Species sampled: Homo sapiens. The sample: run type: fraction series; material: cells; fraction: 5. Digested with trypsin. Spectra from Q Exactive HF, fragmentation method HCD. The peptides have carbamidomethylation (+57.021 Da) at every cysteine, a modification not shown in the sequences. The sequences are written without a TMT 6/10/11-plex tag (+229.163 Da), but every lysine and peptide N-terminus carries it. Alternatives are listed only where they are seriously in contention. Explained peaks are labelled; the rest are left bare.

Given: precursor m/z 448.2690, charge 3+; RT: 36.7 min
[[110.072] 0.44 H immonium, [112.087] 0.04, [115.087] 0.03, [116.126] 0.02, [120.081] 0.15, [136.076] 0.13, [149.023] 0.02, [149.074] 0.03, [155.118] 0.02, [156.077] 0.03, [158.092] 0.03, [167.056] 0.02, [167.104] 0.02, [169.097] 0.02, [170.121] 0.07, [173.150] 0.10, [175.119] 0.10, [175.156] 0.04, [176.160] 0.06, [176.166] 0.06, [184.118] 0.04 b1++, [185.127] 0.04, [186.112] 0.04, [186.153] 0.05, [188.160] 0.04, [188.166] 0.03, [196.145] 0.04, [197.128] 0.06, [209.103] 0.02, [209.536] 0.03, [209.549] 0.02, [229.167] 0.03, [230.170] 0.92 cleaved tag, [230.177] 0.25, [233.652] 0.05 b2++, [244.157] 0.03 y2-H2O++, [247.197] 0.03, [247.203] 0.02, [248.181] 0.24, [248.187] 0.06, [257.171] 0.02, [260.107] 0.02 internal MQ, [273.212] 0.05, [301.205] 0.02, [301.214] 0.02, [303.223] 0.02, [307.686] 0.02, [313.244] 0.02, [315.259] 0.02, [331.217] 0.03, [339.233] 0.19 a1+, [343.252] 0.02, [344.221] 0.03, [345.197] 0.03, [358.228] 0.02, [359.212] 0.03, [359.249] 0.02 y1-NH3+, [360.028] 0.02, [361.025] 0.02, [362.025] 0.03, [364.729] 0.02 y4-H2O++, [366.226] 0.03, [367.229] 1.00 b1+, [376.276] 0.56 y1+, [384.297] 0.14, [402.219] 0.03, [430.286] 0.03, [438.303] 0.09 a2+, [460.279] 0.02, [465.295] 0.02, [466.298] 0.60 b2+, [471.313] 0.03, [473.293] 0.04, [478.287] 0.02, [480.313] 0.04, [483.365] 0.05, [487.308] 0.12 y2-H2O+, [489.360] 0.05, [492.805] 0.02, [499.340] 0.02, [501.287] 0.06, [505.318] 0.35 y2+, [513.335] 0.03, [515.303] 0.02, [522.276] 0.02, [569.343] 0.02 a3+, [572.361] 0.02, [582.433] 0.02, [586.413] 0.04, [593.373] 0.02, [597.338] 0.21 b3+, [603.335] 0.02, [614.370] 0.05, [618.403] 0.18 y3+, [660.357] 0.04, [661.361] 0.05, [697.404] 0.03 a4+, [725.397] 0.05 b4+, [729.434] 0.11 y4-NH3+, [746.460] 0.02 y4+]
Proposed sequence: HVMQLEK, probability 99%
Modifications: only the fixed ones; Calculated mass: 1341.7844 Da; Matched intensity: 60%; Backbone bonds with an ion: 6 of 6; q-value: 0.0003; Source protein: AT-rich interactive domain-containing protein 2 (ARID2, Q68CP9); Protein positions: 189-195; Taxon: Homo sapiens; Precursor neutral mass: 1341.785 Da; Residues the ladder does not order: none